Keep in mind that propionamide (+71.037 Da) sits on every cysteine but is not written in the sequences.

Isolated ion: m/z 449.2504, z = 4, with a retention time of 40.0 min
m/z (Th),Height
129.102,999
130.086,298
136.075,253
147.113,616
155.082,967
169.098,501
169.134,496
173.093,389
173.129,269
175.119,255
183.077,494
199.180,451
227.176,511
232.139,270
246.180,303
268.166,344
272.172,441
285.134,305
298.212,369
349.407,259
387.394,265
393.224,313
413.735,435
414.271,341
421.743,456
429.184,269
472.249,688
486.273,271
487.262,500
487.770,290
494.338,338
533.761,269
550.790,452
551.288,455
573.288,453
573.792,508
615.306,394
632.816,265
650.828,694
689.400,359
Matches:
1. LIAPVAEEETRIPNNK (prob. 99%)
PTMs: none; Formula: C78H132N22O26; Mass error: +2.3 ppm; Measured neutral mass: 1792.972 Da
Fragment annotation:
  147.113 y1
  472.249 y4
  421.743 y7²⁺
  486.273 y8²⁺
  550.790 y9²⁺
  615.306 y10²⁺
  650.828 y11²⁺
  227.176 b2
  298.212 b3
  494.338 b5
  129.102 y1-H2O
  130.086 y1-NH3
  199.180 a2
  268.166 internal APV
  551.288 y9²⁺ iso1

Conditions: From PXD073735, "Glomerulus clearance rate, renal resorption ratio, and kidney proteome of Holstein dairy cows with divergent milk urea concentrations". The sample material stems from Bos taurus. Kidney cortex and medulla powder was lysed, separated by SDS-PAGE, and each lane cut into 10 slices for in-gel trypsin digestion. Peptides were run on EASY-nLC 1200 C18 nanoLC with a Q Exactive HF Orbitrap; slice data merged per animal. Sample details: strain: German Holstein; material: kidney cortex and medulla; medium: total mixed ration, 15% crude protein. Proteins were subjected to digestion with trypsin. Instrument of acquisition: Q Exactive HF.